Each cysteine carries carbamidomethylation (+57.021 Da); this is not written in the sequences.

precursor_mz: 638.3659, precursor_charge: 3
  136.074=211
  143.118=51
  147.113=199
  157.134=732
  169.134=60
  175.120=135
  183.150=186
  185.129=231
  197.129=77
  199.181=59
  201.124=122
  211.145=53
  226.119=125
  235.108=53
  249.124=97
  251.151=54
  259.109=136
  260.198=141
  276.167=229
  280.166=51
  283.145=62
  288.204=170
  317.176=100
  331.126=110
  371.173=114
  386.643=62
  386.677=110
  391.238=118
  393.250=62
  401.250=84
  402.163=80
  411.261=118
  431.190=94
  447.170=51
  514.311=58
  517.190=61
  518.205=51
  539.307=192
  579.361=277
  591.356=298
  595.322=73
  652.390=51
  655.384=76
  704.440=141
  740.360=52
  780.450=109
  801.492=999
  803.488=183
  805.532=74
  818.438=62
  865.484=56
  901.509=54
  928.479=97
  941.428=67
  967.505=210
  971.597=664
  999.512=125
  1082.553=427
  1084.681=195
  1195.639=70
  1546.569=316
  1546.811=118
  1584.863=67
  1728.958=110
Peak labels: 147.11: y1 +K | 260.20: y2 +L | 391.24: y3 +M | 591.36: y5 +SL | 704.44: y6 +L | 801.49: y7 +P | 401.25: y7++ | 971.60: y9 +GL | 1084.68: y10 +L | 1728.96: y16 | 185.13: b2 +AI | 999.51: b10 | 818.44: b16-H2O++ | 157.13: a2 | 183.15: int LP-CO | 201.12: int LS | 211.15: int LP | 331.13: int TND | 402.16: int TNDA | 411.26: int LPLS | 655.38: int PLSLML
Call: AITNDADKLGLPLSLMLK
Confidence in the match: very strong
Molecular formula: C85H149N21O26S | Calculated mass: 1912.0703 Da | Intensity explained: 50% | Cleavages seen: 10 of 17 | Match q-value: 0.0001 | Precursor neutral mass: 1912.076 Da | Order not fixed by the main ion series: A1-I2, T3-K8, S14-L15

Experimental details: Experimental condition: organism: Treponema phagedenis; material: cell pellet. The protease used was trypsin. Instrument of acquisition: Q Exactive.